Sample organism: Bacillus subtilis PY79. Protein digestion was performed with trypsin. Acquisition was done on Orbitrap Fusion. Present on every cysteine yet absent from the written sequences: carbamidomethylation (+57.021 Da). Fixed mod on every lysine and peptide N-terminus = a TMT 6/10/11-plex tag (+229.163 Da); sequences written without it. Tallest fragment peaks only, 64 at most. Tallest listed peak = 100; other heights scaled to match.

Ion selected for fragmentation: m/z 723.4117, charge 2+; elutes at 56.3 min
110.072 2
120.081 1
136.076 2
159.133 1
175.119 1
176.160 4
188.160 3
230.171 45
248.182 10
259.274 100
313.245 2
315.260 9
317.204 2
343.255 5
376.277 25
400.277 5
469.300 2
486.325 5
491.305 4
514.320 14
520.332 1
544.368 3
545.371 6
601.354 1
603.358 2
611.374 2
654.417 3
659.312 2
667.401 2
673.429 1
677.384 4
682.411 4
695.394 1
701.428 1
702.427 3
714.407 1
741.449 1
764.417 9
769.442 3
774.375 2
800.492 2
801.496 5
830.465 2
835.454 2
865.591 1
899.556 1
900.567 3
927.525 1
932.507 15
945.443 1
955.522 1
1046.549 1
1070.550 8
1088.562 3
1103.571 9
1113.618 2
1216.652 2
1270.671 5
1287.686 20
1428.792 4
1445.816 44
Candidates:
1) IGNPASWDK (0.99)
Error: +0.6 ppm | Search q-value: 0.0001 | Protein: Threonine synthase (thrC, P04990) | Protein positions: 240-248 | Measured neutral mass: 1444.809 Da | Residues the ladder does not order: none
Peak assignments:
110.072 2 ?
120.081 1 ?
136.076 2 ?
159.133 1 ?
175.119 1 ?
176.160 4 ?
188.160 3 ?
230.171 45 tag ion
248.182 10 ?
259.274 100 ?
313.245 2 ?
315.260 9 a1
317.204 2 ?
343.255 5 b1
376.277 25 y1
400.277 5 b2
469.300 2 ?
486.325 5 a3
491.305 4 y2
514.320 14 b3
520.332 1 ?
544.368 3 ?
545.371 6 ?
601.354 1 ?
603.358 2 ?
611.374 2 b4
654.417 3 a5
659.312 2 ?
667.401 2 ?
673.429 1 ?
677.384 4 y3
682.411 4 b5
695.394 1 ?
701.428 1 ?
702.427 3 ?
714.407 1 prec-H2O^2+
741.449 1 a6
764.417 9 y4
769.442 3 b6
774.375 2 ?
800.492 2 ?
801.496 5 ?
830.465 2 ?
835.454 2 y5
865.591 1 ?
899.556 1 ?
900.567 3 ?
927.525 1 a7
932.507 15 y6
945.443 1 ?
955.522 1 b7
1046.549 1 y7
1070.550 8 b8
1088.562 3 ?
1103.571 9 y8
1113.618 2 ?
1216.652 2 ?
1270.671 5 ?
1287.686 20 ?
1428.792 4 ?
1445.816 44 prec